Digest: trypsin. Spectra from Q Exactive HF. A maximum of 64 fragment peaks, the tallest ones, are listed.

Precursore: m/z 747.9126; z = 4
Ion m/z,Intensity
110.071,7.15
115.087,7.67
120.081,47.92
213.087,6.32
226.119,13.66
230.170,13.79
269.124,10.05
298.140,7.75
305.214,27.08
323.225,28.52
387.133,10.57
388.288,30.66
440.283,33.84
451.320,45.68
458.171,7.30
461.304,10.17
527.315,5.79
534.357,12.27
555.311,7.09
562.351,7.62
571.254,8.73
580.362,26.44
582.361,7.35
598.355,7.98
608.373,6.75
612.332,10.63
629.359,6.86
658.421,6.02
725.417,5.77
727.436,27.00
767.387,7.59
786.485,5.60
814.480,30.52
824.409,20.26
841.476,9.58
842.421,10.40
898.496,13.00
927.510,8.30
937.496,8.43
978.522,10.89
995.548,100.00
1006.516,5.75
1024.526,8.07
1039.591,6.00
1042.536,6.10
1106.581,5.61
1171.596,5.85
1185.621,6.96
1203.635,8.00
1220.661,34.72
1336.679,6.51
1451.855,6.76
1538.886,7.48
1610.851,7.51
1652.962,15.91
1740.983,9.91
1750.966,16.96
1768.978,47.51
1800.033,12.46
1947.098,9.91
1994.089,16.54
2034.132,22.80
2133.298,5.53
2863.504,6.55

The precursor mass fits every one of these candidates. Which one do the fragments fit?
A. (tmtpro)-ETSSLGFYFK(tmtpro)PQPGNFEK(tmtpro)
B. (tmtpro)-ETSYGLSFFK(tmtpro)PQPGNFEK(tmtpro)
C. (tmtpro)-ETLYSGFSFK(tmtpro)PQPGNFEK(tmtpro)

B, namely (tmtpro)-ETSYGLSFFK(tmtpro)PQPGNFEK(tmtpro). The matched b and y ions number 12 for A, 16 for B and 13 for C.

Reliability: 0.99
What each peak is: 451.320 = y1, 580.362 = y2, 727.436 = y3, 841.476 = y4, 898.496 = y5, 995.548 = y6, 1220.661 = y8, 1652.962 = y9, 1800.033 = y10, 1947.098 = y11, 2034.132 = y12, 842.421 = b5, 1042.536 = b7, 1336.679 = b9, 1768.978 = b10, 1994.089 = b12, 562.351 = y2-18, 978.522 = y6-17, 1106.581 = y7-17, 1203.635 = y8-17, 767.387 = b4-18, 824.409 = b5-18, 937.496 = b6-18, 1024.526 = b7-18, 1171.596 = b8-18, 1750.966 = b10-18, 1740.983 = a10, 226.119 = PQ internal, 269.124 = PGN internal, 658.421 = K(tmtpro)PQ internal, 814.480 = SFFK(tmtpro) internal, 120.081 = imm F, 305.214 = cleaved tag